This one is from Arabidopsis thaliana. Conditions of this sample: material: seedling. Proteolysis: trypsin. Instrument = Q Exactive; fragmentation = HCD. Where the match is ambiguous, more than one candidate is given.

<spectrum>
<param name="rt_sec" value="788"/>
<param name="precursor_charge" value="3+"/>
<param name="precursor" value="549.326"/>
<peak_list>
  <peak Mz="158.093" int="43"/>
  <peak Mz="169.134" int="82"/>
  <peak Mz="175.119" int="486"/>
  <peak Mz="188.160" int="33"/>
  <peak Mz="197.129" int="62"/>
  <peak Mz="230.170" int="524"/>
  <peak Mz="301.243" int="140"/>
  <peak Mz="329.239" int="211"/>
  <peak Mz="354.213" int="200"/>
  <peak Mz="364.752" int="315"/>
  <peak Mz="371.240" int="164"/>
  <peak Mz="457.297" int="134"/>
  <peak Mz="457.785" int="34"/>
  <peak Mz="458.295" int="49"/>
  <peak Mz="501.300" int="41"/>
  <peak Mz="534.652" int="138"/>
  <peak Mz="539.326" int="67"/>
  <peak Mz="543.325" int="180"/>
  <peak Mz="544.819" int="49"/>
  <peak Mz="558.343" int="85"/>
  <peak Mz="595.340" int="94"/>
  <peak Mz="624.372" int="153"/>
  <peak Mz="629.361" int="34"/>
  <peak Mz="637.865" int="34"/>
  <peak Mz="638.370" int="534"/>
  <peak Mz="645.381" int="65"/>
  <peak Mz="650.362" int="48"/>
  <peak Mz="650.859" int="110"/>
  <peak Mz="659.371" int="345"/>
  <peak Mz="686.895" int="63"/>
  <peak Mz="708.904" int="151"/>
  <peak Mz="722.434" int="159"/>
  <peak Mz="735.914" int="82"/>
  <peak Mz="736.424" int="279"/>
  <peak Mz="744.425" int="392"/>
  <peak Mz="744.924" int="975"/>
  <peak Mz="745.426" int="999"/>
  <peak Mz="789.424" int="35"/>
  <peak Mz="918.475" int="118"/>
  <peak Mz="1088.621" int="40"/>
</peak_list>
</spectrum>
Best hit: [TMT6plex]-VQTSSGEK[TMT6plex]PVR
Confidence: 0.99
Molecular formula: C65[13C]8H126N18[15N]2O22 | Cleavages seen: 10 of 10 | Measured neutral mass: 1644.956 Da
Ion assignments: y1 at 175.119, y3 at 371.240, y4++ at 364.752, y6++ at 457.785, y7++ at 501.300, y8 at 1088.621, y8++ at 544.819, y9++ at 595.340, y10++ at 659.371, b1 at 329.239, b2 at 457.297, b3 at 558.343, b4 at 645.381, b6 at 789.424, b7 at 918.475, b8++ at 638.370, b9++ at 686.895, b10++ at 736.424, y1-NH3 at 158.093, y3-NH3 at 354.213, y10-H2O++ at 650.362, y10-NH3++ at 650.859, b8-H2O++ at 629.361, a1 at 301.243, precursor-H2O+++ at 543.325, int(PV-CO) at 169.134, int(PV) at 197.129, tag ion at 230.170